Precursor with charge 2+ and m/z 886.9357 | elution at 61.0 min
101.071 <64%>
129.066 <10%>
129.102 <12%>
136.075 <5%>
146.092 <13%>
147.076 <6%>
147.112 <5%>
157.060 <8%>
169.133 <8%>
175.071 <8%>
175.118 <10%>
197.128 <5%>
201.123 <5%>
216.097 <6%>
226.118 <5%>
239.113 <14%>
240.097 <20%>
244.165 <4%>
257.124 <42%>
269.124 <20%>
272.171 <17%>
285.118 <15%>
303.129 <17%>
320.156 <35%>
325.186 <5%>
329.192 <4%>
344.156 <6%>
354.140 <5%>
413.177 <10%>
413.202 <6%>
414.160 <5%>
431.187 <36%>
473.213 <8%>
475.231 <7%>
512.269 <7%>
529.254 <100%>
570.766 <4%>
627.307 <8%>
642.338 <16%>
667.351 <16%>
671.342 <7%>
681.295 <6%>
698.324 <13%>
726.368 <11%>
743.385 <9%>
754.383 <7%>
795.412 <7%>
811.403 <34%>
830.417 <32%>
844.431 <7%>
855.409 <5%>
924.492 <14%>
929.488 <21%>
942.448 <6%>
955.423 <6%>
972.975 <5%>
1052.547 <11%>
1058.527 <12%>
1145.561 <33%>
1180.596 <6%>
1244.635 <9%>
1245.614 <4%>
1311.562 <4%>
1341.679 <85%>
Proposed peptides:
1. SSQQPVSEVSTIPC[Carbamidomethyl]PR picked at isotope +1	90%
PTMs: carbamidomethylation on C14 | Cleavages seen: 13 of 15 | Source protein: Pericentriolar material 1 protein (PCM1, Q15154) | Position in protein: 1572-1587 | Precursor neutral mass: 1771.857 Da (M+1 peak) | Order taken from the database: P13-C14
Fragment assignments: 529.254 = y4, 1341.679 = y12, 101.071 = immonium Q, 257.124 = int. QQ, 431.187 = b4, 1145.561 = y10, 830.417 = y7, 929.488 = y8, 303.129 = b3, 272.171 = y2, 642.338 = y5, 285.118 = b3-H2O, 1058.527 = y9, 413.177 = b4-H2O, 175.118 = y1, 743.385 = y6, 1244.635 = y11, 627.307 = b6, 169.133 = int. PV-CO, 175.071 = b2, 157.060 = b2-H2O, 671.342 = y12++, 512.269 = int. PVSEV, 942.448 = b9, 216.097 = int. SQ, 413.202 = int. PVSE, 344.156 = int. SQQ, 147.076 = a2, 414.160 = b4-NH3, 226.118 = int. QP, 325.186 = int. QPV, 197.128 = int. PV

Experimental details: The biological material was derived from Homo sapiens. Experimental condition: method: strong cation exchange fractionation; extract: strong cation exchange peptide fraction; fraction: SCX fraction 3. Cleaved with trypsin. Which fragmentation method? HCD.